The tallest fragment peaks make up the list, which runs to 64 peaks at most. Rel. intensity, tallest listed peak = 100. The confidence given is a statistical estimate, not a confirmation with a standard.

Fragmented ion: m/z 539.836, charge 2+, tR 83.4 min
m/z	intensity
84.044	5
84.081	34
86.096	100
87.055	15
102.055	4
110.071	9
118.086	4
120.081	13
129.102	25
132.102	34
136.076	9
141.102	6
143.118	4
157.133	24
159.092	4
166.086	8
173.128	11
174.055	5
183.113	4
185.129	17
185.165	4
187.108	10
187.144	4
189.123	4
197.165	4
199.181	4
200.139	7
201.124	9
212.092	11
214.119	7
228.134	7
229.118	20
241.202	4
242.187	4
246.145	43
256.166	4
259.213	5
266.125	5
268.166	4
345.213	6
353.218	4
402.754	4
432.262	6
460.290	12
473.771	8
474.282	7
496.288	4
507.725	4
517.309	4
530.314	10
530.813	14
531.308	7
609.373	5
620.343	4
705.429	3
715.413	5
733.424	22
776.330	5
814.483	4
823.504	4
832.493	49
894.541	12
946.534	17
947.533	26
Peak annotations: 132.102 [y(1) +L]; 496.288 [y(4) +HQV]; 609.373 [y(5) +I]; 823.504 [y(7) +TL]; 894.541 [y(8) +A]; 185.129 [b(2) +AL]; 256.166 [b(3) +A]; 474.282 [b(9)^2+]; 705.429 [y(6)-17]; 353.218 [y(6)-17^2+]; 157.133 [a(2)]; 84.044 [immonium Q-17]; 86.096 [immonium L/I]; 110.071 [immonium H]
Top hit: ALATLIHQVL
Estimated confidence: 0.99
Modifications: none | Theoretical neutral mass: 1077.6546 Da | Intensity explained: 31% | Taxon: Homo sapiens | Neutral mass: 1077.657 Da

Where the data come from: The specimen is from Homo sapiens. Sample conditions: run type: fraction series; strain: SK-N-MC expressing HLA-A*02:01; material: cells; health: Ewing sarcoma; treatment: interferon gamma; dose: 100 IU/mL; time: 24 h; extract: HLA class I peptides (bb7.2 immunoprecipitation); fraction: 4. The peptides went into the measurement without being digested by a protease. Acquisition details: instrument Orbitrap Fusion, fragmentation HCD.